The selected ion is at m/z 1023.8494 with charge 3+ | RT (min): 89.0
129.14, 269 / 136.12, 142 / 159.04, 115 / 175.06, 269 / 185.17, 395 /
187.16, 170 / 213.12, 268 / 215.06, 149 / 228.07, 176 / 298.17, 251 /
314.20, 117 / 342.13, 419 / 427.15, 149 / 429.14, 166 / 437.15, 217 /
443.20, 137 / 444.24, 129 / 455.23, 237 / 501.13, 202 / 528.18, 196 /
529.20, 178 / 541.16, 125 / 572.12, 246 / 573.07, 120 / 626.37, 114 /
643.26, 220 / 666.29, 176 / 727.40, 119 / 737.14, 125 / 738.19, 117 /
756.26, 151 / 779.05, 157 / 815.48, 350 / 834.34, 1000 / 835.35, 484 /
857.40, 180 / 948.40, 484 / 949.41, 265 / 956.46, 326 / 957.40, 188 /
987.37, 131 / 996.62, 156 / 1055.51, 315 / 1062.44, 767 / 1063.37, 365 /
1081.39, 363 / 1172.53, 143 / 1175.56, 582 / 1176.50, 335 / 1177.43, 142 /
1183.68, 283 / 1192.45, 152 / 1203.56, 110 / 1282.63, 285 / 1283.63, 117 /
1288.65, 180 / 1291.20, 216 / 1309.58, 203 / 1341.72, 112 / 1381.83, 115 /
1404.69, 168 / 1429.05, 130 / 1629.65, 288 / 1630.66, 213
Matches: {"IAIMQNGEVVQVGTPDEILNNPANDYVR": 0.75, "IAIMQNGEVVQVGTPDEIINNPANDYVR": 0.25}
The I/L forms fit the peaks equally well.
Neutral mass: 3068.526 Da
What each peak is under the best match:
* 136.12 = imm. Y
* 175.06 = y1
* 185.17 = b2
* 215.06 = b4²⁺
* 298.17 = b3
* 429.14 = b4
* 437.15 = y3
* 643.26 = a6
* 666.29 = y5
* 815.48 = y14²⁺
* 834.34 = y7
* 835.35 = y7 isotope
* 857.40 = b8
* 948.40 = y8
* 949.41 = y8 isotope
* 956.46 = b9
* 957.40 = b9 isotope
* 1055.51 = b10
* 1062.44 = y9
* 1063.37 = y9 isotope
* 1175.56 = y10
* 1176.50 = y10 isotope
* 1183.68 = b11
* 1282.63 = b12
* 1283.63 = b12 isotope
* 1288.65 = y11
* 1629.65 = y14
* 1630.66 = y14 isotope

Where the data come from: Protease: trypsin. Spectra were recorded on Orbitrap Fusion using HCD fragmentation. MS2 resolution: low (0.5 m/z tolerance).